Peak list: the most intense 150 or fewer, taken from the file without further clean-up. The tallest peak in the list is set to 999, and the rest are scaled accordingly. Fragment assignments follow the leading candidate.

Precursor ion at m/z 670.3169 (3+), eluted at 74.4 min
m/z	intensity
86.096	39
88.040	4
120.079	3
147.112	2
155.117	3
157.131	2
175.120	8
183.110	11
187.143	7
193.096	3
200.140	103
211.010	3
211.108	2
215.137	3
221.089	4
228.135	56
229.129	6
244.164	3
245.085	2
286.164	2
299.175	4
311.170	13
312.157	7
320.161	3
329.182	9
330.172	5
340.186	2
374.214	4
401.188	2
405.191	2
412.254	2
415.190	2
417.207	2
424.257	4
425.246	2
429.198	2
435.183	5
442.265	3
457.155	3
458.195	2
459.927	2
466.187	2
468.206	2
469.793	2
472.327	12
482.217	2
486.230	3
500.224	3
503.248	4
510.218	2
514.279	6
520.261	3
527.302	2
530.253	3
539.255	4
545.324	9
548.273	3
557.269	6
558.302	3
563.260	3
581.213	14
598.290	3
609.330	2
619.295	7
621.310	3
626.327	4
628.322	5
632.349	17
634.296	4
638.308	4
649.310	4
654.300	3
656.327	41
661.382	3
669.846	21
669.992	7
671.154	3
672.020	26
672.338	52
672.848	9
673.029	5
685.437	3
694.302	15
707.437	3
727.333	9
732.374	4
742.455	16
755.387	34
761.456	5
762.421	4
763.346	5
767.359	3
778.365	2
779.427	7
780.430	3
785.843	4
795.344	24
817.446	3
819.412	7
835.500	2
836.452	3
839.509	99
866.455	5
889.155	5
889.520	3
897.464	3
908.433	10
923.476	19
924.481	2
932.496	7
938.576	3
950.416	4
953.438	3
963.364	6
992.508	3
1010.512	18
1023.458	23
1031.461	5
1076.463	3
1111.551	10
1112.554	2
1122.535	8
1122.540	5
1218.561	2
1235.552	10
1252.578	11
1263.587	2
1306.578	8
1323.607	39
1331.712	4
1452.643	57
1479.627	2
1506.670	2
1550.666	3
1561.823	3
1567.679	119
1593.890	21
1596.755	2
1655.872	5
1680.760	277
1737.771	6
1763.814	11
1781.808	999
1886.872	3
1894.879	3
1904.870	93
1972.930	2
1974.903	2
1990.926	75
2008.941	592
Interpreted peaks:
  175.120 y(1) +R
  374.214 y(3) +AQ
  634.296 y(5) +ME
  763.346 y(6) +E
  1252.578 y(10)
  1323.607 y(11) +A
  1452.643 y(12) +E
  1567.679 y(13) +D
  1680.760 y(14) +I
  1781.808 y(15) +T
  1894.879 y(16) +L
  228.135 b(2) +NL
  329.182 b(3) +T
  442.265 b(4) +I
  1506.670 b(13)
  486.230 y(4)-NH3
  1031.461 y(8)-NH3
  1235.552 y(10)-NH3
  1306.578 y(11)-NH3
  1550.666 y(13)-NH3
  1763.814 y(15)-H2O
  211.108 b(2)-NH3
  311.170 b(3)-H2O
  312.157 b(3)-NH3
  424.257 b(4)-H2O
  200.140 a(2)
  2008.941 precursor
  187.143 int(LT-CO)
  215.137 int(LT)
  415.190 int(ERE)
  429.198 int(IDEA)
  86.096 immonium L/I
  88.040 immonium D
  120.079 immonium F
Potential peptides:
1. NLTIDEAGFEREMEAQR (45%)
2. NLTLDEAGFEREMEAQR (45%)
Measured neutral mass: 2007.929 Da
Probable second peptide in the scan: TM(ox)HNEGNYIISLGNLC(cam)R (3+), giving y(5) 619.295, y(7) 819.412, y(8) 932.496, b(8) 963.364

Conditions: Sample source (organism): Pseudomonas fluorescens. Recorded for this sample: material: cells; medium: BHI broth; time: 24 h growth; extract: whole-cell lysate, tryptic digest. The sample was digested using trypsin. What were the spectra measured on? TripleTOF 6600.